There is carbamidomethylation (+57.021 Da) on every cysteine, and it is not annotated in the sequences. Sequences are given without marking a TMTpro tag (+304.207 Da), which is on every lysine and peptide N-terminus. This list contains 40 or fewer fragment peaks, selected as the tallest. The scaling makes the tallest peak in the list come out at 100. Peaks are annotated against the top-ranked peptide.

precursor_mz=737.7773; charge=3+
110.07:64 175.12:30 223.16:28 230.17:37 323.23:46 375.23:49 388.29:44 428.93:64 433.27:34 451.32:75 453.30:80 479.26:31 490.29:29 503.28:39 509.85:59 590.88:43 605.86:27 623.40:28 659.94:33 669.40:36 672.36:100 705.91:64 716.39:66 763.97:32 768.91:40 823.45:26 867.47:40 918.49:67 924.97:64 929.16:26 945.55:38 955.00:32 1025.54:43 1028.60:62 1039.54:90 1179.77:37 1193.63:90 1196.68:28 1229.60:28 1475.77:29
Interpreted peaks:
ion	m/z
y1	451.32
y3	623.40
y5	867.47
y7	1025.54
y9	1193.63
b3++	453.30
b4++	509.85
Assignment: KPALPAGTEDTAK 99%
Theoretical neutral mass: 2210.3092 Da
Intensity explained: 22%
Bonds covered: 6 of 12
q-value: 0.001
Precursor neutral mass: 2210.310 Da
Specificity: one end was not made by the enzyme
Order taken from the database: K1-A3, P5-A6, G7-T8, E9-D10, T11-A12

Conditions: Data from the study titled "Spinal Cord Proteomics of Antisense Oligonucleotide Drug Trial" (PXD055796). organism=Homo sapiens. Conditions of this sample: run type: fraction series; material: spinal cord tissue; extract: high-pH reversed-phase peptide fraction; fraction: 06. Proteolysis: trypsin. The peptide ions were fragmented by HCD; the mass spectrometer was Orbitrap Astral.